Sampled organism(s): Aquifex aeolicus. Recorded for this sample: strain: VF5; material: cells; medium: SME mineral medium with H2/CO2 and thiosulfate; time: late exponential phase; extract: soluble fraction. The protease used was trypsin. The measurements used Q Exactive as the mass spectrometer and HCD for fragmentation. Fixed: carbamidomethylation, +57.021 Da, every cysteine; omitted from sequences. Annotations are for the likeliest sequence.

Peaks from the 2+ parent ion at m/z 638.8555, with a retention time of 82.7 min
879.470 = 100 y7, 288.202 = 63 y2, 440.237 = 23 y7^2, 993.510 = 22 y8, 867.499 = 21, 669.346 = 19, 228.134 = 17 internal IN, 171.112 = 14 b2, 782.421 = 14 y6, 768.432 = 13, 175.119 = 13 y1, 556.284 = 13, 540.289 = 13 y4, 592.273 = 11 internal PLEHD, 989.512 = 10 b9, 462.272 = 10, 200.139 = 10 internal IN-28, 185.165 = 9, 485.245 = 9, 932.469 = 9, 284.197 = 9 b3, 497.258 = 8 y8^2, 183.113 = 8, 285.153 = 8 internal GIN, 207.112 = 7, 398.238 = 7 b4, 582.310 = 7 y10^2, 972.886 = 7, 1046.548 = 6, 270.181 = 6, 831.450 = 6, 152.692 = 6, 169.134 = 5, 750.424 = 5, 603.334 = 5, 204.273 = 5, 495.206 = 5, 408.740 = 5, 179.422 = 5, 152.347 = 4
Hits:
- LGINPLEHDIR: 0.99
Mods: none | Molecular formula: C56H93N17O17 | Calculated monoisotopic mass: 1275.6935 Da | Precursor error: +2.3 ppm | Bonds covered: 8 of 10